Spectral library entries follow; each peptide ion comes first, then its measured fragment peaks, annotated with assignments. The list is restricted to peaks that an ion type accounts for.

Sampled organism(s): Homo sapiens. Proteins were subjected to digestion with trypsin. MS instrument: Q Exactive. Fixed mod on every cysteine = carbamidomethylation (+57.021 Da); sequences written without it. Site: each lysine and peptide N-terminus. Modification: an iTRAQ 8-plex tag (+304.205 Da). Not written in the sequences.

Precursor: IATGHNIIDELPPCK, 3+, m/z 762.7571
102.055	4 <imm(E)>
110.072	81 <imm(H)>
133.043	4 <imm(C(cam))>
252.109	6 <internal-HN>
305.209	18 <whole tag>
354.703	16 <y(3)²⁺>
392.733	26 <b(5)²⁺>
403.229	26 <y(4)²⁺>
418.294	20 <b(1)>
449.755	100 <b(6)²⁺>
451.315	27 <y(1)>
489.332	6 <b(2)>
506.296	26 <b(7)²⁺>
590.383	5 <b(3)>
611.346	13 <y(2)>
620.352	21 <b(9)²⁺>
647.404	14 <b(4)>
684.875	6 <b(10)²⁺>
685.377	6 <b(10)²⁺ iso1>
708.398	19 <y(3)>
784.462	6 <b(5)>
805.452	37 <y(4)>
898.508	6 <b(6)>
Confidence: 99%

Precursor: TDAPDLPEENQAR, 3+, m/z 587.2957
101.071	17 <imm(Q)>
102.055	26 <imm(E)>
158.093	19 <y(1)-NH3>
175.119	83 <y(1)>
422.200	17 <y(7)²⁺>
488.256	29 <y(4)>
521.284	100 <b(2)>
592.321	59 <b(3)>
617.299	43 <y(5)>
746.343	46 <y(6)>
804.400	69 <b(5)>
843.395	82 <y(7)>
Confidence: 99%

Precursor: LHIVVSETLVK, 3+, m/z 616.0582
102.055	8 <imm(E)>
110.072	100 <imm(H)>
278.180	76 <b(2)²⁺>
334.722	50 <b(3)²⁺>
384.257	27 <b(4)²⁺>
390.298	6 <a(1)>
418.293	64 <b(1)>
433.791	9 <b(5)²⁺>
451.315	59 <y(1)>
527.360	9 <a(2)>
550.384	23 <y(2)>
555.353	44 <b(2)>
583.345	9 <b(8)-H2O²⁺>
668.440	12 <b(3)>
767.512	8 <b(4)>
Confidence: 99%

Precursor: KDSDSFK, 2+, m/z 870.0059
305.210	85 <whole tag>
451.315	100 <y(1)>
527.799	25 <b(4)²⁺>
598.380	25 <y(2)>
635.846	18 <b(6)-H2O²⁺>
685.417	96 <y(3)>
737.507	83 <b(1)>
852.534	94 <b(2)>
887.476	52 <y(5)>
1002.497	39 <y(6)>
1054.594	81 <b(4)>
1288.697	25 <b(6)>
Confidence: 95%